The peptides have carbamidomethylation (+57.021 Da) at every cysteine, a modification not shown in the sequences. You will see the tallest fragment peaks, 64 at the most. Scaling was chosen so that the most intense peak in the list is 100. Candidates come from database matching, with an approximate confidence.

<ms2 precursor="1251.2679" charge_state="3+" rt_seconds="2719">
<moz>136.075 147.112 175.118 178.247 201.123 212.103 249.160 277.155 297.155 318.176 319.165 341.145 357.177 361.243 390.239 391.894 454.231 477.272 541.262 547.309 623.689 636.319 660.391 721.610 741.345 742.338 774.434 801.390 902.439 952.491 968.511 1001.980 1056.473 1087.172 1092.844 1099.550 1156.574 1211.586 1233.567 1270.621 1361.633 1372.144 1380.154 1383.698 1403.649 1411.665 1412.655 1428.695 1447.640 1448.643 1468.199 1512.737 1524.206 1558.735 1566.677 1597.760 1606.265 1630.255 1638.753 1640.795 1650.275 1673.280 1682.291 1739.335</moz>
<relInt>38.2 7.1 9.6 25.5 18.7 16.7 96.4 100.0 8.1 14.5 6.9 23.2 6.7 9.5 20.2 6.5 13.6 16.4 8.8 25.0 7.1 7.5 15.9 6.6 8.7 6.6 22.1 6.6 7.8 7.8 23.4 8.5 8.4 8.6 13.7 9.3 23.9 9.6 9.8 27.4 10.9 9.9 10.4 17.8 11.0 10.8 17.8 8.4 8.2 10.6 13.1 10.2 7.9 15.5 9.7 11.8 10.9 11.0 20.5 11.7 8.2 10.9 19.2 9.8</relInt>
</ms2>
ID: LYISPNELTADNLKDM(ox)NYQEINGMGHNLGETLK, 99%
PTMs: oxidation on M16; Monoisotopic mass: 3750.7869 Da; Precursor mass error: -1.3 ppm; Intensity explained: 62%; Residues whose order the peaks leave open: L1-Y2, P5-E7, T9-N17, G25-H26, G29-E30, T31-L32
Ions assigned:
ion	m/z
y1	147.112
y3	361.243
y5	547.309
y6	660.391
y7	774.434
y9	968.511
y10	1099.550
y11	1156.574
y12	1270.621
y13	1383.698
y14	1512.737
y15	1640.795
y16^2	902.439
y25^2	1411.665
y26^2	1468.199
b2	277.155
b3	390.239
b4	477.272
y27-NH3^2	1524.206
y30-NH3^2	1673.280
b25-NH3^2	1412.655
a2	249.160
int IS	201.123
int PN	212.103
int PNE	341.145
int NEL	357.177
int PNEL	454.231
imm(Y)	136.075

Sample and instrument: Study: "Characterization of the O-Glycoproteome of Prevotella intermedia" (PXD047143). Source species: Prevotella intermedia ATCC 25611 = DSM 20706. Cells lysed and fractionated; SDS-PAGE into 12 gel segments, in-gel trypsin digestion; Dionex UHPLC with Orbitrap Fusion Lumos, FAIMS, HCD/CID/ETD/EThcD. The sample: strain: ATCC 25611. Proteins were cut into peptides with trypsin. Run on Orbitrap Fusion Lumos.